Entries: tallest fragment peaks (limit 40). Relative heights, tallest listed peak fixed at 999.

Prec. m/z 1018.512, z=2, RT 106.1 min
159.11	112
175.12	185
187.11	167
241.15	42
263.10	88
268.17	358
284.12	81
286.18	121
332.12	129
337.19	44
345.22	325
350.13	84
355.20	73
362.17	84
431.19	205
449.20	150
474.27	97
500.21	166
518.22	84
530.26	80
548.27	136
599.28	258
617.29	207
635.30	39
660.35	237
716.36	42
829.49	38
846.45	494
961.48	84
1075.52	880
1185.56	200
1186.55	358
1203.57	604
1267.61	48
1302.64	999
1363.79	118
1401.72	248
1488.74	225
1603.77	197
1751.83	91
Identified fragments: 159.11 a2+; 175.12 y1+; 187.11 b2+; 263.10 internal FD; 268.17 b3-H2O+; 286.18 b3+; 332.12 internal FDS-H2O; 345.22 y3+; 350.13 internal FDS; 362.17 internal VFD; 449.20 internal SVFD; 474.27 y4+; 530.26 b5-H2O+; 548.27 b5+; 617.29 b6-H2O+; 635.30 b6+; 660.35 y5+; 716.36 b7-H2O+; 846.45 y7+; 961.48 y8+; 1075.52 y10+; 1185.56 y11-H2O+; 1186.55 y11-NH3+; 1203.57 y11+; 1302.64 y12+; 1401.72 y13+; 1488.74 y14+; 1603.77 y15+
Best candidate: VSVFDSVVQGGDSVWEGLR, 0.99
Mods: none; Elemental formula: C90H138N24O30; Monoisotopic mass: 2035.0011 Da; Share of listed intensity explained: 85%

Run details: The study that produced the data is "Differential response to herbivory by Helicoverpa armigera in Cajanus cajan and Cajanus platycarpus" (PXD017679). Sampled organism(s): Cajanus cajan. Recorded for this sample: material: leaf. The proteins underwent trypsin digestion. The instrument in this experiment was Q Exactive HF.